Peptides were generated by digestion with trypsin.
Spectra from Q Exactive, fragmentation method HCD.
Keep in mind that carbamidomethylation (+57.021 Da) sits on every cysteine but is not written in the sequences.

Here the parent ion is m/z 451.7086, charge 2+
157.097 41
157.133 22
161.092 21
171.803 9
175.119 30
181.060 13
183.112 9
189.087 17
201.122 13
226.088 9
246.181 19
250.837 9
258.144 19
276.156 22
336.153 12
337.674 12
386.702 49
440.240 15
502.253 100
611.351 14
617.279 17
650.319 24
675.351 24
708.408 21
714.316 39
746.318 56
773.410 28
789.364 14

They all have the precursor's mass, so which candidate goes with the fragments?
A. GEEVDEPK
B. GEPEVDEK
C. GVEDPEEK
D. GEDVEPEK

Choice C, GVEDPEEK. Looking at matched b and y ions, we get 0 for A, 1 for B, 5 for C and 2 for D.

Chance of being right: 99%
Explained peaks:
502.25: y4
746.32: y6
157.10: b2
276.16: y2
258.14: a3
617.28: y5